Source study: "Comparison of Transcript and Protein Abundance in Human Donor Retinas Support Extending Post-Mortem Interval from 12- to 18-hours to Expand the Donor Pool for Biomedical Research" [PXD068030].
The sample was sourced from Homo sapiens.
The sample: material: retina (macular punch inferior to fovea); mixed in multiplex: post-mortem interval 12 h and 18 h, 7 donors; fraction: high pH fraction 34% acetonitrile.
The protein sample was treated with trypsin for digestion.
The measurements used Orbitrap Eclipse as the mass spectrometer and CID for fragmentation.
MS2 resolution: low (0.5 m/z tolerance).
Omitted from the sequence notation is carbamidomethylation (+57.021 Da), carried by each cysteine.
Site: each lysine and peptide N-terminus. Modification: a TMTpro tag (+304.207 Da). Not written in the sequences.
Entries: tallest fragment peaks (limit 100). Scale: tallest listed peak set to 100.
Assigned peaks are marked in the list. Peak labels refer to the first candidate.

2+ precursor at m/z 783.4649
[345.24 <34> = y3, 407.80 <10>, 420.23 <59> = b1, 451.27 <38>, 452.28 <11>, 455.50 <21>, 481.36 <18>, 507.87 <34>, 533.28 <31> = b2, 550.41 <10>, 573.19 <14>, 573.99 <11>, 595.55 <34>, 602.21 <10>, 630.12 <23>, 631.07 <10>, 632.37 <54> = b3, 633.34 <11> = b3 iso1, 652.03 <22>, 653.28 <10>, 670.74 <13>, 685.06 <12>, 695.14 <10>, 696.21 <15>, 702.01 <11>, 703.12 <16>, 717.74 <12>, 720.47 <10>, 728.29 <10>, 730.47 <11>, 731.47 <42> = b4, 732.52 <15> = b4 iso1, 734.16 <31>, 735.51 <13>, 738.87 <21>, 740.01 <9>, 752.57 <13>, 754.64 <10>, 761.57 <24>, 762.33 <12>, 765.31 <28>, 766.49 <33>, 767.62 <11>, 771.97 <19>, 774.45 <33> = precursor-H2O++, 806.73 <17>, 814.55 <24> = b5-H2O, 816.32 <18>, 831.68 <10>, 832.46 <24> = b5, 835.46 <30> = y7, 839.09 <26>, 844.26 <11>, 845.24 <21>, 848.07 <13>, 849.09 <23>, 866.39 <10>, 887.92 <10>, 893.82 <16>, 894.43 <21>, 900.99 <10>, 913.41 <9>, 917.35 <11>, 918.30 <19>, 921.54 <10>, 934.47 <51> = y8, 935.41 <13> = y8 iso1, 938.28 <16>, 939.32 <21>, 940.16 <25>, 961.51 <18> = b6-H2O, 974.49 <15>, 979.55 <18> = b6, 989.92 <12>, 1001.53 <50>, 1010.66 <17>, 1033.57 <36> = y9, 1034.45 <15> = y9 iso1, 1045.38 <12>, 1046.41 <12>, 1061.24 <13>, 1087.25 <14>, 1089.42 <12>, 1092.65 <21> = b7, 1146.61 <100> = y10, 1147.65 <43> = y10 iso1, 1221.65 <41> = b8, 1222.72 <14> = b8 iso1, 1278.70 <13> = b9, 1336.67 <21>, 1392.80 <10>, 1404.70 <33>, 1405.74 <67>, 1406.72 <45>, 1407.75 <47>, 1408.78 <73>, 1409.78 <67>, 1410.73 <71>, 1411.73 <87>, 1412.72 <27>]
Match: DLVVTFLEGLR
ID confidence: 99%
Other contenders: nothing close
Elemental formula: C66[13C]7H121N15[15N]2O20 | Theoretical neutral mass: 1564.9149 Da | Bond coverage: 9 of 10 | Order not shown by the fragments: L10-R11